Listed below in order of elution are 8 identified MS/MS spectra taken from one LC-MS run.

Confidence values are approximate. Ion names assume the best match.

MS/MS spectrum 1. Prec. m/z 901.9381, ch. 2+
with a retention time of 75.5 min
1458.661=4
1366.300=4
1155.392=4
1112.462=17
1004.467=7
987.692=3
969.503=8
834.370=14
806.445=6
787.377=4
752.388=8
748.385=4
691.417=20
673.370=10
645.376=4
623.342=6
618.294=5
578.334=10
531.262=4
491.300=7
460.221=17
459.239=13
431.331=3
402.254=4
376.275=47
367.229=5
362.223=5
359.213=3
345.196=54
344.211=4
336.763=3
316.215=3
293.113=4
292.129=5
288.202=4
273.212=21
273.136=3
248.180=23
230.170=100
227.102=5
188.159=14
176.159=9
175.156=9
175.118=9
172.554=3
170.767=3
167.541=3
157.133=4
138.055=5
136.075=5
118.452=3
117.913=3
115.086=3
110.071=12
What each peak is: 376.275 [y1 +K(tmt)]; 491.300 [y2 +D]; 578.334 [y3 +S]; 691.417 [y4 +L]; 806.445 [y5 +D]; 969.503 [y6 +Y]; 1458.661 [y11]; 345.196 [b1 +(tmt)-N(deam)]; 460.221 [b2 +N(deam)]; 531.262 [b3 +A]; 618.294 [b4 +S]; 834.370 [b6 +TD]; 1112.462 [b8 +YD]; 136.075 [Imm-Y]; 230.170 [cleaved tag]
Best candidate: (tmt)-N(deam)N(deam)ASTDYDLSDK(tmt)
How sure: near certain

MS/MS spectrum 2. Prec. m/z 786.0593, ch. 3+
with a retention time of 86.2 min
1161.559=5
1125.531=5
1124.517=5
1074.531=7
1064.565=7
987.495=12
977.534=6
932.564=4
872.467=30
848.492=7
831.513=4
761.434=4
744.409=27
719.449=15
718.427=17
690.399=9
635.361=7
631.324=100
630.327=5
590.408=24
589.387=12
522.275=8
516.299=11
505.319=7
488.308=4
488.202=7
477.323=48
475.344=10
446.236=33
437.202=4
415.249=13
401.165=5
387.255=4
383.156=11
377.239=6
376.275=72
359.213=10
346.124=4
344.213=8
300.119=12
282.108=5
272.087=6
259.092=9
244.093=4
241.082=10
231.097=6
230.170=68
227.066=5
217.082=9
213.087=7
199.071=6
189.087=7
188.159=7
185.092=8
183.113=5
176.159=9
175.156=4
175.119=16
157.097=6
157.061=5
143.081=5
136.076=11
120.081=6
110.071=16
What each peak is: 376.275 [y1 +K(tmt)]; 477.323 [y2 +T]; 590.408 [y3 +L]; 719.449 [y4 +E]; 848.492 [y5 +E]; 977.534 [y6 +E]; 1064.565 [y7 +S]; 344.213 [b1 +(tmt)-N]; 415.249 [b2 +A]; 516.299 [b3 +T]; 631.324 [b4 +D]; 744.409 [b5 +L]; 872.467 [b6 +Q]; 987.495 [b7 +N(deam)]; 1074.531 [b8 +S]; 1161.559 [b9 +S]; 387.255 [a2]; 488.308 [a3]; 189.087 [internal-TD-CO]; 199.071 [internal-TD-H2O]; 217.082 [internal-TD]; 231.097 [internal-EE-CO]; 241.082 [internal-EE-H2O]; 244.093 [internal-QN(deam)]; 259.092 [internal-EE]; 346.124 [internal-SEE]; 230.170 [cleaved tag]
Best candidate: (tmt)-NATDLQN(deam)SSMSEEELTK(tmt)
How sure: near certain

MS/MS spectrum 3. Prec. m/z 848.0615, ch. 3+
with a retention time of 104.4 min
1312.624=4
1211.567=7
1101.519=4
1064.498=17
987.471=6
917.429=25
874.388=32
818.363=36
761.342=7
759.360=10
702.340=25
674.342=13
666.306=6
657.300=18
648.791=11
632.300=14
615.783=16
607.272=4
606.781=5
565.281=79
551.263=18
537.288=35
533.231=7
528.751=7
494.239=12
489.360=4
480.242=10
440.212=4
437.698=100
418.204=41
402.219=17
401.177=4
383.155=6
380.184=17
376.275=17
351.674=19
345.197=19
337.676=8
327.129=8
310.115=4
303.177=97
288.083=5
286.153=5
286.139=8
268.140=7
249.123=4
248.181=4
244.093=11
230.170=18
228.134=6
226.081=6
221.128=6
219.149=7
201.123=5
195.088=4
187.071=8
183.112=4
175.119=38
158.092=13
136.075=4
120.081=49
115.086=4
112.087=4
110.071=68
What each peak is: 175.119 [y1 +R]; 303.177 [y3 +GA]; 418.204 [y4 +D]; 533.231 [y5 +D]; 632.300 [y6 +V]; 761.342 [y7 +E]; 818.363 [y8 +G]; 917.429 [y9 +V]; 1064.498 [y10 +F]; 1211.567 [y11 +F]; 1312.624 [y12 +T]; 345.197 [b1 +(tmt)-N(deam)]; 402.219 [b2 +G]; 565.281 [b3 +Y]; 702.340 [b4 +H]; 351.674 [b4 2+]; 759.360 [b5 +G]; 380.184 [b5 2+]; 874.388 [b6 +D]; 437.698 [b6 2+]; 987.471 [b7 +L]; 494.239 [b7 2+]; 1101.519 [b8 +N]; 551.263 [b8 2+]; 615.783 [b9 2+ +E]; 666.306 [b10 2+ +T]; 158.092 [y1-NH3]; 286.153 [y3-NH3]; 401.177 [y4-NH3]; 606.781 [b9-H2O 2+]; 607.272 [b9-NH3 2+]; 657.300 [b10-H2O 2+]; 537.288 [a3]; 674.342 [a4]; 187.071 [internal-GE]; 195.088 [internal-HG]; 221.128 [internal-TF-CO]; 226.081 [internal-NE-H2O]; 228.134 [internal-LN]; 244.093 [internal-NE]; 249.123 [internal-TF]; 286.139 [internal-GDL]; 288.083 [internal-DDG]; 310.115 [internal-HGD]; 110.071 [Imm-H]; 112.087 [Imm-R-NH3]; 120.081 [Imm-F]; 136.075 [Imm-Y]; 230.170 [cleaved tag]
Best candidate: (tmt)-N(deam)GYHGDLNETFFVGEVDDGAR
How sure: near certain

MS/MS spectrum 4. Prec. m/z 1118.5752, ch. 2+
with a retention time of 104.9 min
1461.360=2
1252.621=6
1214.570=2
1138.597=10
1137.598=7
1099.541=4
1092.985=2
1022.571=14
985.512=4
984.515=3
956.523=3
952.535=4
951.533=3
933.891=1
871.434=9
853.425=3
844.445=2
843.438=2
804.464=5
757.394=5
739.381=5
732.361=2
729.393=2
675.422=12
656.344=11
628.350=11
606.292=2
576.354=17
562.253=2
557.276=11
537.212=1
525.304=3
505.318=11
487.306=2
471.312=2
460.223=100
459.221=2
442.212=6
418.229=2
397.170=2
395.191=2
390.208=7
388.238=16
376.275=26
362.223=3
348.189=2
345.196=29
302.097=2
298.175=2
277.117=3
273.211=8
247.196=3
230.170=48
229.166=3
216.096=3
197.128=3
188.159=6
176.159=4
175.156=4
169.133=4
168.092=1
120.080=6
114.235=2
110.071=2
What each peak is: 376.275 [y1 +K(tmt)]; 505.318 [y2 +E]; 576.354 [y3 +A]; 675.422 [y4 +V]; 804.464 [y5 +E]; 951.533 [y6 +F]; 1022.571 [y7 +A]; 1137.598 [y8 +N(deam)]; 1252.621 [y9 +N(deam)]; 345.196 [b1 +(tmt)-D]; 460.223 [b2 +D]; 557.276 [b3 +P]; 656.344 [b4 +V]; 757.394 [b5 +T]; 871.434 [b6 +N]; 984.515 [b7 +L]; 1099.541 [b8 +N(deam)]; 1214.570 [b9 +N(deam)]; 487.306 [y2-H2O]; 442.212 [b2-H2O]; 739.381 [b5-H2O]; 853.425 [b6-H2O]; 628.350 [a4]; 729.393 [a5]; 843.438 [a6]; 956.523 [a7]; 169.133 [internal-PV-CO]; 197.128 [internal-PV]; 216.096 [internal-TN]; 277.117 [internal-FE]; 298.175 [internal-PVT]; 302.097 [internal-N(deam)N(deam)A]; 525.304 [internal-PVTNL]; 120.080 [Imm-F]; 230.170 [cleaved tag]; 844.445 [a6 iso1]; 985.512 [b7 iso1]; 1138.597 [y8 iso1]
Best candidate: (tmt)-DDPVTNLN(deam)N(deam)AFEVAEK(tmt)
How sure: near certain

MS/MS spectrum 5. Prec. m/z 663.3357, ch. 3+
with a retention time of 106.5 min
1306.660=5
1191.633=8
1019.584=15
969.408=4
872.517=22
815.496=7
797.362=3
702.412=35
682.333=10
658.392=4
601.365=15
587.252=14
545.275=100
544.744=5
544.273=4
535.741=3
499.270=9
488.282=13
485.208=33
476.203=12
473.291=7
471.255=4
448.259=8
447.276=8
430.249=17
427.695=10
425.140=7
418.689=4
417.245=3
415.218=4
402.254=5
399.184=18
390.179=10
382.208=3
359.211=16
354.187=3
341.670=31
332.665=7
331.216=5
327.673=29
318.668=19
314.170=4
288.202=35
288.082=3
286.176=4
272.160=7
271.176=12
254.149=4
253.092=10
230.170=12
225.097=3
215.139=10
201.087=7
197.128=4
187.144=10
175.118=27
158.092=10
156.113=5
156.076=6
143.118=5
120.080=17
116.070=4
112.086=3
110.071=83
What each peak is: 175.118 [y1 +R]; 288.202 [y2 +L]; 417.245 [y3 +E]; 488.282 [y4 +A]; 601.365 [y5 +L]; 702.412 [y6 +T]; 815.496 [y7 +I]; 872.517 [y8 +G]; 1019.584 [y9 +F]; 1191.633 [y11 +GD]; 1306.660 [y12 +D]; 359.211 [b1 +(tmt)-E]; 430.249 [b2 +A]; 545.275 [b3 +N(deam)]; 682.333 [b4 +H]; 341.670 [b4 2+]; 797.362 [b5 +D]; 399.184 [b5 2+]; 427.695 [b6 2+ +G]; 969.408 [b7 +D]; 485.208 [b7 2+]; 587.252 [b9 2+ +FG]; 158.092 [y1-NH3]; 271.176 [y2-NH3]; 471.255 [y4-NH3]; 332.665 [b4-H2O 2+]; 390.179 [b5-H2O 2+]; 418.689 [b6-H2O 2+]; 476.203 [b7-H2O 2+]; 331.216 [a1]; 402.254 [a2]; 187.144 [internal-IT-CO]; 197.128 [internal-IT-H2O]; 201.087 [internal-AE]; 215.139 [internal-IT]; 225.097 [internal-N(deam)H-CO]; 253.092 [internal-N(deam)H]; 254.149 [internal-GIT-H2O]; 272.160 [internal-GIT]; 286.176 [internal-TLA]; 288.082 [internal-DGD]; 314.170 [internal-LAE]; 415.218 [internal-TLAE]; 425.140 [internal-N(deam)HDG]; 110.071 [Imm-H]; 112.086 [Imm-R-NH3]; 120.080 [Imm-F]; 230.170 [cleaved tag]
Best candidate: (tmt)-EAN(deam)HDGDFGITLAELR
How sure: near certain

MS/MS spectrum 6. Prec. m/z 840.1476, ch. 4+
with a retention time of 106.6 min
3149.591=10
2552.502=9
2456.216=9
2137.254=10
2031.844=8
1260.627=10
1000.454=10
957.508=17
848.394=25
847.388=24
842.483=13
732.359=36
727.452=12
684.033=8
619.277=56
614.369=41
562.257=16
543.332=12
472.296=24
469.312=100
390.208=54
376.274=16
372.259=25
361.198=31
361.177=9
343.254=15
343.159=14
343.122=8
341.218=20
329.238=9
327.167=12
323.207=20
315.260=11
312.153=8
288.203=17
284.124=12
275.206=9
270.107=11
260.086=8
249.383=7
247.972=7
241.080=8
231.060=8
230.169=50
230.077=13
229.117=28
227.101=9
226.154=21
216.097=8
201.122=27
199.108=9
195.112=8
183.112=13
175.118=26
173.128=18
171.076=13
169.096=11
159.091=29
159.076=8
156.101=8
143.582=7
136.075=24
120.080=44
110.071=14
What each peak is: 175.118 [y1 +R]; 390.208 [y4 +SAG]; 562.257 [y6 +GD]; 619.277 [y7 +G]; 732.359 [y8 +L]; 847.388 [y9 +D]; 343.254 [b1 +(tmt)-L]; 472.296 [b2 +Q(deam)]; 543.332 [b3 +A]; 614.369 [b4 +A]; 727.452 [b5 +L]; 842.483 [b6 +D]; 957.508 [b7 +D]; 315.260 [a1]; 216.097 [internal-SAG]; 230.077 [internal-GN(deam)G]; 260.086 [internal-N(deam)GS]; 270.107 [internal-PGN(deam)]; 284.124 [internal-EPG]; 343.159 [internal-DLGG]; 230.169 [cleaved tag]; 848.394 [y9 iso1]
Best candidate: (tmt)-LQ(deam)AALDDEEAGGRPAMEPGN(deam)GSLDLGGDSAGR
How sure: very likely

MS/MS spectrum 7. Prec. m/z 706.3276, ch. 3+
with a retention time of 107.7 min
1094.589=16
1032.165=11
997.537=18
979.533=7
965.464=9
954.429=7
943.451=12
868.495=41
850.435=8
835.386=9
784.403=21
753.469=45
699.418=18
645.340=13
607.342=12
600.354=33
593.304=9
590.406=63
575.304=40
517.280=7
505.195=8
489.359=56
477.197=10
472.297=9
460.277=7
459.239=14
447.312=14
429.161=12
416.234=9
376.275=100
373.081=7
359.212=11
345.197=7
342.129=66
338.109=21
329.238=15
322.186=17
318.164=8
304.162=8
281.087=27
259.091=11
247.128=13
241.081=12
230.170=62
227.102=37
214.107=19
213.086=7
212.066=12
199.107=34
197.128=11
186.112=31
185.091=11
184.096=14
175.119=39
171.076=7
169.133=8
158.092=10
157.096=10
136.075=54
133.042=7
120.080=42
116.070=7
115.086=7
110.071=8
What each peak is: 175.119 [y1 +R]; 322.186 [y2 +F]; 593.304 [y5 +AAE]; 850.435 [y8 +GSL]; 965.464 [y9 +N(deam)]; 329.238 [b1 +(tmt)-V]; 460.277 [b2 +M]; 575.304 [b3 +N(deam)]; 835.386 [b5 +ME]; 158.092 [y1-NH3]; 120.080 [Imm-F]; 230.170 [cleaved tag]
Best candidate: (tmt)-VMN(deam)MEESTN(deam)GSLAAEFR
How sure: near certain

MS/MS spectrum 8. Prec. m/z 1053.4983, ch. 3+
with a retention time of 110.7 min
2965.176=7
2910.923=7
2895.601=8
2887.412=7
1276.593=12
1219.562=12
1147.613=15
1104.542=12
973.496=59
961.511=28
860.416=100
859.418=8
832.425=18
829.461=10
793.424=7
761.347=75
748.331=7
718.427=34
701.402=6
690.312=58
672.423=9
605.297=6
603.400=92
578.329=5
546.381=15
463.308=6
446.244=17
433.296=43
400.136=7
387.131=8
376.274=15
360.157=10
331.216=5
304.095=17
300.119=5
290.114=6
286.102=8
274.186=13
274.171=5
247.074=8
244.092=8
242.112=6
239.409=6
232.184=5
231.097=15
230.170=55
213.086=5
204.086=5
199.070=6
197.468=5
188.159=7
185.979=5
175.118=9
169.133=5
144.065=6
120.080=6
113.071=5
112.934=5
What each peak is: 376.274 [y1 +K(tmt)]; 433.296 [y2 +G]; 546.381 [y3 +L]; 603.400 [y4 +G]; 718.427 [y5 +N(deam)]; 961.511 [y7 +NE]; 1147.613 [y9 +SV]; 331.216 [b1 +(tmt)-T]; 446.244 [b2 +D]; 690.312 [b4 +ED]; 761.347 [b5 +A]; 860.416 [b6 +V]; 973.496 [b7 +L]; 1104.542 [b8 +M]; 1219.562 [b9 +D]; 1276.593 [b10 +G]; 701.402 [y5-NH3]; 829.461 [y6-H2O]; 832.425 [a6]; 213.086 [internal-TE-H2O]; 231.097 [internal-TE]; 244.092 [internal-NE]; 247.074 [internal-MD]; 290.114 [internal-GMT]; 304.095 [internal-MDG]; 360.157 [internal-LMD]; 230.170 [cleaved tag]
Best candidate: (tmt)-TDEDAVLMDGMTESDTASVNEN(deam)GLGK(tmt)
How sure: near certain

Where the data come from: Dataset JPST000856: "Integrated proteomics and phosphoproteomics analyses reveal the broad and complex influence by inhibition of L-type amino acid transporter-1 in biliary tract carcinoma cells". The sample was prepared from Homo sapiens. Four biliary tract cancer cell lines were treated with the LAT1-specific inhibitor JPH203 to examine changes in protein expression and phosphorylation signalling. Treated and control samples of each cell line were labelled with tandem mass tags and analysed as whole proteome and as IMAC-enriched phosphoproteome, each labelled set split into several fractions. The sample: strain: KKU-100; material: biliary tract cancer cells; extract: whole proteome. Proteins were subjected to digestion with trypsin. Measured on Q Exactive.